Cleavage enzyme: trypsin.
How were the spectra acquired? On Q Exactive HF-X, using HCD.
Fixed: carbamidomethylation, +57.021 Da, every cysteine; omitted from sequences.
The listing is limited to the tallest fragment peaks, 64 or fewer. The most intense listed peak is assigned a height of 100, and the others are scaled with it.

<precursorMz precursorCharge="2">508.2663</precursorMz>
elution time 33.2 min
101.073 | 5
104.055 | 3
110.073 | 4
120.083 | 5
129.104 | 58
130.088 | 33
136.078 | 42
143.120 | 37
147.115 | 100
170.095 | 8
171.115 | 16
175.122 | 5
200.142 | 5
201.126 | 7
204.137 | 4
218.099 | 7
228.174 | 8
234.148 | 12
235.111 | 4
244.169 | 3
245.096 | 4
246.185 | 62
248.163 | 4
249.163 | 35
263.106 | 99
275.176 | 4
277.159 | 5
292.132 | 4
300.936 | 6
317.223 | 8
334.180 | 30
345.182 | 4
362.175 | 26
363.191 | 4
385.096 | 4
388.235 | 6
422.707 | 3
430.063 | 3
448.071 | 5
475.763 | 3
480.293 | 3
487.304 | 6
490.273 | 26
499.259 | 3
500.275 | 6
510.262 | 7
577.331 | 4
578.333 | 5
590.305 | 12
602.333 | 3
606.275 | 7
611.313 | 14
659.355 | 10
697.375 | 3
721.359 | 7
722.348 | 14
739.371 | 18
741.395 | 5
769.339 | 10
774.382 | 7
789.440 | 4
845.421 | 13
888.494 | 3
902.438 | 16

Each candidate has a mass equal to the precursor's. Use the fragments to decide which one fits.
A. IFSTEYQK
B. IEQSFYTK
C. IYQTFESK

C, sequence IYQTFESK. Matching b and y ions: 3 for A, 3 for B and 8 for C.

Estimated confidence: 99%
Labelled peaks: 101.073 is Q immonium, 120.083 is F immonium, 129.104 is y1-H2O, 130.088 is y1-NH3, 136.078 is Y immonium, 147.115 is y1, 234.148 is y2, 249.163 is a2, 277.159 is b2, 345.182 is y3-H2O, 363.191 is y3, 499.259 is parent-H2O^2, 510.262 is y4, 611.313 is y5, 721.359 is y6-H2O, 722.348 is y6-NH3, 739.371 is y6, 902.438 is y7